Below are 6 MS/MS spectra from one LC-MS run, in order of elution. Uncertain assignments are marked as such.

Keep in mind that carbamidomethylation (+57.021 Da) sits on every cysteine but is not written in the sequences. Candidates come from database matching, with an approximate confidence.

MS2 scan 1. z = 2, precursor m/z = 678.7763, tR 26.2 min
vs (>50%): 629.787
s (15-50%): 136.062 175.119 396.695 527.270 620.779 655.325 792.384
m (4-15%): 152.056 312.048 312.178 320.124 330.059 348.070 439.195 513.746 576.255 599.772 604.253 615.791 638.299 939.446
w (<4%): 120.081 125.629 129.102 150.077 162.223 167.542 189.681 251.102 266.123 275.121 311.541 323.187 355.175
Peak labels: 175.119 = y1 | 312.178 = y2 | 527.270 = y4 | 655.325 = y5 | 792.384 = y6 | 396.695 = y6(2+) | 939.446 = y7 | 513.746 = y8(2+) | 638.299 = y5-NH3 | 320.124 = b3-H3PO4 | 604.253 = b5-H3PO4 | 629.787 = parent-H3PO4(2+) | 251.102 = int(YS) | 266.123 = int(HQ) | 120.081 = imm F
Best match: S[Phospho]YSFHQSQHR (prob. 0.75); alternatively SYS[Phospho]FHQSQHR (prob. 0.20)
Positional isomers that this scan does not fully resolve.
Source protein: Periphilin-1 (PPHLN1, Q8NEY8)
Position in protein: 161-170

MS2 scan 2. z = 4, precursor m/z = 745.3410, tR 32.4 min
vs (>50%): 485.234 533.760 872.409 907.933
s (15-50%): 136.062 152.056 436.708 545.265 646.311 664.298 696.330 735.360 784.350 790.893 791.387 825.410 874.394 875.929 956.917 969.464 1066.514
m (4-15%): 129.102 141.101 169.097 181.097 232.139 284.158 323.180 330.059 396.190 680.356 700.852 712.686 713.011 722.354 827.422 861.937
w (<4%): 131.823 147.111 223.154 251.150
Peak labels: 232.139 = y2 | 181.097 = y3(2+) | 545.265 = y5 | 646.311 = y6 | 872.409 = y8 | 436.708 = y8(2+) | 969.464 = y9 | 485.234 = y9(2+) | 1066.514 = y10 | 533.760 = y10(2+) | 784.350 = b13(2+) | 956.917 = b16(2+) | 323.180 = b3-H3PO4 | 396.190 = b7-H3PO4(2+) | 735.360 = b13-H3PO4(2+) | 874.394 = b15-H2O(2+) | 907.933 = b16-H3PO4(2+) | 141.101 = int(PA-CO) | 169.097 = int(PA) | 722.354 = int(PRPQQD)
Best match: S[Phospho]PRPQQDPARPQEPTM[Oxidation]PPPETPSEGR (prob. 0.90)
Mods: phosphorylation on S1 and oxidation on M16
Elemental formula: C121H193N38O46PS
Source protein: Protein PML (PML, P29590)
Position in protein: 8-33
Order not shown by the fragments: S1-E13, P14-M16, P19-E20, P22-S23, G25-R26

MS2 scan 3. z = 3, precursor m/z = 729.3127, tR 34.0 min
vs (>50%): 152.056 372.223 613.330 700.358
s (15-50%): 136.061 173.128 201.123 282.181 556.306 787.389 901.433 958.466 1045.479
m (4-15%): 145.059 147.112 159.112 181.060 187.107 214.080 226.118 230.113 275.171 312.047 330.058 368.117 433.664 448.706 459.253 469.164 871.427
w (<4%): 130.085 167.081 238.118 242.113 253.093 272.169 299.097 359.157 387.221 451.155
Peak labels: 147.112 = y1 | 275.171 = y3 | 372.223 = y4 | 459.253 = y5 | 556.306 = y6 | 613.330 = y7 | 700.358 = y8 | 787.389 = y9 | 901.433 = y10 | 958.466 = y11 | 1045.479 = y12 | 201.123 = b2 | 387.221 = b4 | 130.085 = y1-NH3 | 282.181 = b3-H2O | 173.128 = a2 | 145.059 = int(SG) | 159.112 = int(SV-CO) | 187.107 = int(SV) | 226.118 = int(PGA) | 230.113 = int(TQ) | 242.113 = int(SGP) | 359.157 = int(TQE)
Best match: LSVSS[Phospho]NDTQESGNSSGPSPGAK (prob. 0.45); alternatively LSVSSNDT[Phospho]QESGNSSGPSPGAK (prob. 0.45)
Positional isomers that this scan does not fully resolve.
Source protein: Brefeldin A-inhibited guanine nucleotide-exchange protein 1 (ARFGEF1, Q9Y6D6)
Position in protein: 393-414

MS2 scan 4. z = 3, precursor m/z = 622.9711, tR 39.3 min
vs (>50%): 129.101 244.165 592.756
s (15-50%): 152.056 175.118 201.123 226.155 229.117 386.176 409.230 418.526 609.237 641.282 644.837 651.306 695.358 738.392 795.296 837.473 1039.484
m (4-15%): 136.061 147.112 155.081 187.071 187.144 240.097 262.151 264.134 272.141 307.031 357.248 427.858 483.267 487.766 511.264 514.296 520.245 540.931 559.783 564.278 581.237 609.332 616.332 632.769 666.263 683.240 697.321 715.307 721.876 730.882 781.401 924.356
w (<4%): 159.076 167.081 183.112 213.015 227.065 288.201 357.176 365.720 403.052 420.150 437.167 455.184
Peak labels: 147.112 = y1 | 244.165 = y2 | 357.248 = y3 | 715.307 = y5 | 1039.484 = y8 | 520.245 = y8(2+) | 229.117 = b2 | 357.176 = b3 | 129.101 = y1-H2O | 226.155 = y2-H2O | 201.123 = a2 | 683.240 = int(PNIY[Phospho]D)
Best match: VEQQNTKPNIY[Phospho]DIPK (prob. 0.99)
Mods: phosphorylation on Y11
Elemental formula: C79H128N21O29P
Source protein: Cas scaffolding protein family member 4 (CASS4, Q9NQ75)
Position in protein: 340-354
Order not shown by the fragments: V1-E2, Q4-K7, P8-I10, Y11-D12

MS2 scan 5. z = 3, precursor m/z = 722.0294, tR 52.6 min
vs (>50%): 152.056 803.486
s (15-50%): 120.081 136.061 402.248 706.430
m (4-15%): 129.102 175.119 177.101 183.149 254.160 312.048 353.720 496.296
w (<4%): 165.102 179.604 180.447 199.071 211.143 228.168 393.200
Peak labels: 175.119 = y1 | 496.296 = y4 | 706.430 = y6 | 353.720 = y6(2+) | 803.486 = y7 | 402.248 = y7(2+) | 254.160 = b2 | 183.149 = int(PL-CO) | 211.143 = int(PL) | 120.081 = imm F
Best match: RPVTSSSFS[Phospho]GFQPPLLAHR (prob. 0.20); alternatively RPVTSSS[Phospho]FSGFQPPLLAHR (prob. 0.20); alternatively RPVTSS[Phospho]SFSGFQPPLLAHR (prob. 0.20); alternatively RPVTS[Phospho]SSFSGFQPPLLAHR (prob. 0.20); alternatively something unlisted (prob. 0.20)
Positional isomers that this scan does not fully resolve.

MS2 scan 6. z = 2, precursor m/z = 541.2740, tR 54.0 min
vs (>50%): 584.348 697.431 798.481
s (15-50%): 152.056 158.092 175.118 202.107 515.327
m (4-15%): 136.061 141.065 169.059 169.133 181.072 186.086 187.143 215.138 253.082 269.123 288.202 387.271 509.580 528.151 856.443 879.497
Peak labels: 175.118 = y1 | 288.202 = y2 | 387.271 = y3 | 515.327 = y4 | 186.086 = b2 | 584.348 = y5-H3PO4 | 697.431 = y6-H3PO4 | 798.481 = y7-H3PO4 | 169.059 = b2-NH3 | 269.123 = b3-H2O | 158.092 = a2 | 187.143 = int(TL-CO) | 215.138 = int(TL)
Best match: NATLS[Phospho]QVLR (prob. 0.99)
Mods: phosphorylation on S5
Elemental formula: C42H77N14O17P
Source protein: Protein FAM114A2 (FAM114A2, Q9NRY5)
Position in protein: 205-213
Order not shown by the fragments: N1-A2, T3-S5

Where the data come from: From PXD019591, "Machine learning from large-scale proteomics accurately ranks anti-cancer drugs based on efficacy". The sample analysed here came from Homo sapiens. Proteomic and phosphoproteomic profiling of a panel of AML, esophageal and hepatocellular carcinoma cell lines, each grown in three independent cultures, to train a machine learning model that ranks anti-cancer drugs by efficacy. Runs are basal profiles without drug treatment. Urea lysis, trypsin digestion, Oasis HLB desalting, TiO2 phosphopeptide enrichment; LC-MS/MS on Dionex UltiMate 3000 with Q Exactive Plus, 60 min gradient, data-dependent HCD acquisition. Experimental condition: material: cancer cell line. The protein sample was treated with trypsin for digestion. Data acquired on Q Exactive Plus.